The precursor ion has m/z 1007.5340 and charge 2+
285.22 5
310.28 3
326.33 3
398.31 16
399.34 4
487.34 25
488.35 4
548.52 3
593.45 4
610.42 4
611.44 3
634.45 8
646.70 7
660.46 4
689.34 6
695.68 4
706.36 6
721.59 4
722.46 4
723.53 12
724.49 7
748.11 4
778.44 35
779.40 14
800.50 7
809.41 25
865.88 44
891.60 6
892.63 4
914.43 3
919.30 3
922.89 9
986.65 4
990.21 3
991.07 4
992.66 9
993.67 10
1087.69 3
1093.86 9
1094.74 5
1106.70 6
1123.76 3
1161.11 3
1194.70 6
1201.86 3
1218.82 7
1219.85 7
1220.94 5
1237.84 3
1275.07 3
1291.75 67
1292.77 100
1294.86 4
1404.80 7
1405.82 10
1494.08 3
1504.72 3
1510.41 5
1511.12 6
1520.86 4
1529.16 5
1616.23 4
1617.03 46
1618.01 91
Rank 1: (+57.02)-LNLPDLPTTTIGSFPQSR
P(correct): 0.70
Other possibilities: nothing close
Measured neutral mass: 2013.053 Da
Peak identities: 285.22 b2, 398.31 b3, 399.34 b3+i, 487.34 y4, 488.35 y4+i, 593.45 b5-NH3, 610.42 b5, 634.45 y5, 706.36 b6-NH3, 721.59 y6, 723.53 b6, 724.49 b6+i, 778.44 y7, 779.40 y7+i, 809.41 y15^2, 865.88 y16^2, 891.60 y8, 892.63 y8+i, 922.89 y17^2, 992.66 y9, 1093.86 y10, 1094.74 y10+i, 1106.70 b10-NH3, 1123.76 b10, 1194.70 y11, 1218.82 b11-H2O, 1219.85 b11-NH3, 1220.94 b11-NH3+i, 1291.75 y12, 1404.80 y13, 1617.03 y15

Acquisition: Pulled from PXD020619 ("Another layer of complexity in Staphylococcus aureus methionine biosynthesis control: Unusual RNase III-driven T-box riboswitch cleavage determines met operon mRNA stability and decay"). The sample was prepared from Staphylococcus aureus subsp. aureus str. Newman. Protease used: trypsin. MS2 resolution: low (0.5 m/z tolerance).